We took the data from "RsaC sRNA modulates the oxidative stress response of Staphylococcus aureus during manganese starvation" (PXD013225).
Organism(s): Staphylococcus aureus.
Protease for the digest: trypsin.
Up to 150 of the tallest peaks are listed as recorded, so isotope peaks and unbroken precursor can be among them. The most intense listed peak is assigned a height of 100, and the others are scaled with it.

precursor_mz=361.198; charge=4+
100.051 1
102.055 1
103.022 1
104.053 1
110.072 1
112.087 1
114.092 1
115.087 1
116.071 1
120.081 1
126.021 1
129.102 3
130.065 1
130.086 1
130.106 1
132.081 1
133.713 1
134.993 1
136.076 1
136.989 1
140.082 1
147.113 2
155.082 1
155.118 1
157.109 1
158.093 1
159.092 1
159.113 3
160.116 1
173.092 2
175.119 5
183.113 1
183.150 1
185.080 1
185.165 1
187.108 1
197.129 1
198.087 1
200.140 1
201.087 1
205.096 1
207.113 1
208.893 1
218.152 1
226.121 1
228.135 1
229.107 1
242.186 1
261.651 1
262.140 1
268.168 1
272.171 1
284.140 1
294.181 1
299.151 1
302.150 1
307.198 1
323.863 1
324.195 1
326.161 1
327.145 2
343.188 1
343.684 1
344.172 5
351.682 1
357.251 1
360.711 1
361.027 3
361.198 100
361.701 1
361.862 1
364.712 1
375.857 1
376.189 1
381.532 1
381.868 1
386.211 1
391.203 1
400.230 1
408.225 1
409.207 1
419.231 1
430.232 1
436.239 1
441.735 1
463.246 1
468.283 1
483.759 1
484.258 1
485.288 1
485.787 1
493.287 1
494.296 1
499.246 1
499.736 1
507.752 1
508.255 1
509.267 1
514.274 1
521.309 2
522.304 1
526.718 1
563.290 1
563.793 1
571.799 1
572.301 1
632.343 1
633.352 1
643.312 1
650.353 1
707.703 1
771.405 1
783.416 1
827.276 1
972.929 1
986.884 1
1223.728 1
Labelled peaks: y1 at 175.119, y2 at 272.171, y4 at 400.230, y5 at 514.274, y6 at 643.312, y7 at 771.405, y7(2+) at 386.211, y9(2+) at 507.752, y10(2+) at 571.799, y10(3+) at 381.532, y11(3+) at 419.231, b2 at 187.108, y1-18 at 157.109, y1-17 at 158.093, y10-17(2+) at 563.290, a2 at 159.113, precursor(4+) at 361.198, int. GAP at 226.121, E immonium at 102.055, R-17 immonium at 112.087, a2 M+1 at 160.116, y9(2+) M+1 at 508.255, y10-17(2+) M+1 at 563.793, y10(2+) M+1 at 572.301
Proposed peptide: SVLKDQKENGAPR
Confidence: almost certain
Formula: C60H104N20O21; Calculated mass: 1440.7685 Da; Explained intensity: 71%; Observed mass: 1440.763 Da